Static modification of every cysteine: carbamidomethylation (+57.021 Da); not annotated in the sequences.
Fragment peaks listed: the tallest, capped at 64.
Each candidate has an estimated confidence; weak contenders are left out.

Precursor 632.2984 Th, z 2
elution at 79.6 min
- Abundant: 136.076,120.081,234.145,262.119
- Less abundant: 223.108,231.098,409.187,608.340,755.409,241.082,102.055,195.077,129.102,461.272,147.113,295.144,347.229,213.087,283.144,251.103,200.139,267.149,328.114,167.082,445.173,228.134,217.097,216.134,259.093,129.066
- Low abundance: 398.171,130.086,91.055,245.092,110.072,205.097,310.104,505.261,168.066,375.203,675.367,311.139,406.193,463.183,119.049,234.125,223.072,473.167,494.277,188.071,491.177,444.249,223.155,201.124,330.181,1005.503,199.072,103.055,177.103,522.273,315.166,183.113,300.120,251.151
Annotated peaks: 147.113 y(1) +K; 234.145 y(2) +S; 347.229 y(3) +I; 461.272 y(4) +N; 608.340 y(5) +F; 755.409 y(6) +F; 1005.503 y(8) +SY; 259.093 b(2) +EE; 129.102 y(1)-H2O; 130.086 y(1)-NH3; 216.134 y(2)-H2O; 444.249 y(4)-NH3; 241.082 b(2)-H2O; 328.114 b(3)-H2O; 491.177 b(4)-H2O; 102.055 a(1); 231.098 a(2); 183.113 internal IS-H2O; 200.139 internal NI-CO; 201.124 internal IS; 223.108 internal SY-CO; 228.134 internal NI; 234.125 internal FN-CO; 251.103 internal SY; 262.119 internal FN; 267.149 internal FF-CO; 283.144 internal YF-CO; 295.144 internal FF; 311.139 internal YF; 315.166 internal NIS; 375.203 internal FNI; 398.171 internal SYF; 409.187 internal FFN; 522.273 internal FFNI; 120.081 Imm-F; 136.076 Imm-Y
Suggested sequence: EESYFFNISK
Est. probability: 0.99
Elemental formula: C59H82N12O19 | Monoisotopic mass: 1262.5819 Da | Precursor error: +0.3 ppm | Explained intensity: 79% | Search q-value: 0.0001 | Species: Staphylococcus aureus | Residues the ladder does not order: S3-Y4

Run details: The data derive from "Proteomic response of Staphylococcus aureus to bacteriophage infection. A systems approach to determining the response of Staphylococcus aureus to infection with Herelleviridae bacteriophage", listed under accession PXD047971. This sample is of Staphylococcus aureus origin. Sample conditions: strain: SA191REV (sequence type 239); material: cells; medium: LB. Cleaved with trypsin. MS instrument: Q Exactive HF.